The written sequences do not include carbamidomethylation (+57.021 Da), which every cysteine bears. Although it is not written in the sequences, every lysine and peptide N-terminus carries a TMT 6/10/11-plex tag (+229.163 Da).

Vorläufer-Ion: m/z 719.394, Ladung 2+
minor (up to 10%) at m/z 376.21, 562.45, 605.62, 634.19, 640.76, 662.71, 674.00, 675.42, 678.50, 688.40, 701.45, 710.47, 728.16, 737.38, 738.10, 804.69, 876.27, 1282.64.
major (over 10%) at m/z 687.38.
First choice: no peptide assigned

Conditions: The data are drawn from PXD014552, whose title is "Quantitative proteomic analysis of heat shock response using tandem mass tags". The origin of the sample is Saccharomyces cerevisiae. Experimental condition: run type: fraction series; method: TMT 2-plex, multinotch SPS-MS3, Orbitrap Fusion; fraction: super-fraction 2. Low-resolution MS/MS; allow 0.5 m/z on fragment masses.